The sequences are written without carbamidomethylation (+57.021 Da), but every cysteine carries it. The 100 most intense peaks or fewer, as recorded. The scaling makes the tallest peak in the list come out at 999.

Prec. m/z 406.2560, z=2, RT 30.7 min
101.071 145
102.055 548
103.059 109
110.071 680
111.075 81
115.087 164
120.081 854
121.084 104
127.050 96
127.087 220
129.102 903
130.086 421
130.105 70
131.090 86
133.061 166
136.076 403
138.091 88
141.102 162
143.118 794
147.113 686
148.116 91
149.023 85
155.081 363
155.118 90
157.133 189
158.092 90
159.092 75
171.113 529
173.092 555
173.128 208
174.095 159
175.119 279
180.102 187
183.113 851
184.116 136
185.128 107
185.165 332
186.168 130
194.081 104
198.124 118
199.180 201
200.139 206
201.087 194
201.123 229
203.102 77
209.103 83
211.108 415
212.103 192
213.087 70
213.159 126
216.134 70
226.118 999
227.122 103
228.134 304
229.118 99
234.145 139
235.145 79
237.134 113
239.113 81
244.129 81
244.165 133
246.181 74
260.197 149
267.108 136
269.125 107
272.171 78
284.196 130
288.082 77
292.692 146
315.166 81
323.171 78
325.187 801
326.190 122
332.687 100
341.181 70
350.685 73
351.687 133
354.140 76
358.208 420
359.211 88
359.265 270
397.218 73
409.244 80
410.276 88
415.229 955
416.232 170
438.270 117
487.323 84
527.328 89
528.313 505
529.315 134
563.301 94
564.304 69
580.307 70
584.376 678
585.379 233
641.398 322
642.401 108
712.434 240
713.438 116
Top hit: LNPQVLK (prob. 95%)
PTMs: none; Chemical formula: C37H66N10O10; Mass error: +1.4 ppm; Matched intensity: 26%; Bond coverage: 5 of 6; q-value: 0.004; Neutral mass: 810.497 Da; Stretches of unproven order: L1-N2
Ions assigned:
147.113,y1 +K
260.197,y2 +L
359.265,y3 +V
487.323,y4 +Q
244.165,y4(2+)
584.376,y5 +P
292.692,y5(2+)
228.134,b2 +LN
325.187,b3 +P
129.102,y1-H2O
130.086,y1-NH3
211.108,b2-NH3
200.139,a2
101.071,immonium Q
130.105,y1-H2O+i
131.090,y1-NH3+i
148.116,y1+i
326.190,b3+i
585.379,y5+i

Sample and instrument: This one is from Synechococcus elongatus PCC 7942 = FACHB-805. Experimental condition: strain: PCC 7942; material: isolated thylakoid membranes; genotype: wild type; medium: BG11; treatment: growth light (40 µmol photons m-2 s-1); time: 14 days. Digestion: trypsin. Acquired on Q Exactive.